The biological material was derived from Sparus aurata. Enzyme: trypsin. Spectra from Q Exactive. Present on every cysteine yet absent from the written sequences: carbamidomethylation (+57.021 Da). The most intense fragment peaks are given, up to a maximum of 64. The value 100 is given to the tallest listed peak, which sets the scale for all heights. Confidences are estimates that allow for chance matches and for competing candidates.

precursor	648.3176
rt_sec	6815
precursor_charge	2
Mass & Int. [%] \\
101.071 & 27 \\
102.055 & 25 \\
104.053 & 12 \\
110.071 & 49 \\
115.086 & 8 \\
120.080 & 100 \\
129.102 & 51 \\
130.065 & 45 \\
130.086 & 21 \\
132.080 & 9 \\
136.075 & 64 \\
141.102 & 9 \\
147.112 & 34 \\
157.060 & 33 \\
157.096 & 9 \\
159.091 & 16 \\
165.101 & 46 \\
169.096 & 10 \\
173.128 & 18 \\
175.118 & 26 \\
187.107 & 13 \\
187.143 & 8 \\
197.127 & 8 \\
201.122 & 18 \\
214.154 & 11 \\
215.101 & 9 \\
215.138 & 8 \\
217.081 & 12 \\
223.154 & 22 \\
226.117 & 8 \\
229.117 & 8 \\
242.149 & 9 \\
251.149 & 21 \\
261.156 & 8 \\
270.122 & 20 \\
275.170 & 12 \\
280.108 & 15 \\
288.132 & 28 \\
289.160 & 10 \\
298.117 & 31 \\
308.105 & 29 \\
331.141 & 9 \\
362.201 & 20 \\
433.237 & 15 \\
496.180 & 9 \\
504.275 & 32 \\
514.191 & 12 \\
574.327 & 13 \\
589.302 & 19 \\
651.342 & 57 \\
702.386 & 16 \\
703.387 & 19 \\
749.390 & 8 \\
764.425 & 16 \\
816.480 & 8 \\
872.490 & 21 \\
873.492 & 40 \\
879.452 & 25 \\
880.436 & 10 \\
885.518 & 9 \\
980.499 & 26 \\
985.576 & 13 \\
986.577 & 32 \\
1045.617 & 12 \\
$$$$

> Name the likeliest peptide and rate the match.
EWTDIFAASGAK
ID confidence: 99%

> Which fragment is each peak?
y1 = 147.112; y3 = 275.170; y4 = 362.201; y5 = 433.237; y6 = 504.275; y7 = 651.342; y8 = 764.425; y9 = 879.452; y10 = 980.499; y1-18 = 129.102; y1-17 = 130.086; y2-17 = 201.122; b2-18 = 298.117; b4-18 = 514.191; a1 = 102.055; a2 = 288.132; F immonium = 120.080; W immonium = 159.091